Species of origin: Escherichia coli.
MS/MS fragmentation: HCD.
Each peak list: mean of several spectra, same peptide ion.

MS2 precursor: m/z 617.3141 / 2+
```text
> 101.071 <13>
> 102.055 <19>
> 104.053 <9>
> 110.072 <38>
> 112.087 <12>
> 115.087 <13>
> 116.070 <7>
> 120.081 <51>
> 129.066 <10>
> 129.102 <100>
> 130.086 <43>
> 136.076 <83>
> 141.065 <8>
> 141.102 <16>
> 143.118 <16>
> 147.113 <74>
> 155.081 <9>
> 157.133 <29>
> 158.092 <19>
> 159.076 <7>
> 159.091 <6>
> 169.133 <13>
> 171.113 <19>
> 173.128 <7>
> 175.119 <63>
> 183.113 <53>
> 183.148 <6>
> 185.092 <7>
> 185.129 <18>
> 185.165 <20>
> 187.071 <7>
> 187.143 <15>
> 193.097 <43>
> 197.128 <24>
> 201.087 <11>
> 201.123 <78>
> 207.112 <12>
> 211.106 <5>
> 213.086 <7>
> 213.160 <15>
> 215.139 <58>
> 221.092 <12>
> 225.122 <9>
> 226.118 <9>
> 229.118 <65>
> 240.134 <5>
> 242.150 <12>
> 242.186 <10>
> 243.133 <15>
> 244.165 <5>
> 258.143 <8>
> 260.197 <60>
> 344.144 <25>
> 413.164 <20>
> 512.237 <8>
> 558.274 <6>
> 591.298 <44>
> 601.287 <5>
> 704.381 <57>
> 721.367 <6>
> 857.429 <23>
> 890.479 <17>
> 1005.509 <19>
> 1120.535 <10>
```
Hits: {"LDDSVITDDIK": "99%"}
Explained intensity: 42%
Order not shown by the fragments: S4-V5, T7-D9
Peaks accounted for:
129.102 → y1-H2O
201.123 → a2
147.113 → y1
229.118 → b2
260.197 → y2
704.381 → y6
591.298 → y5
130.086 → y1-NH3
344.144 → b3
413.164 → b4-H2O
1005.509 → y9
890.479 → y8
1120.535 → y10
242.186 → y2-H2O
512.237 → b5-H2O
211.106 → b2-H2O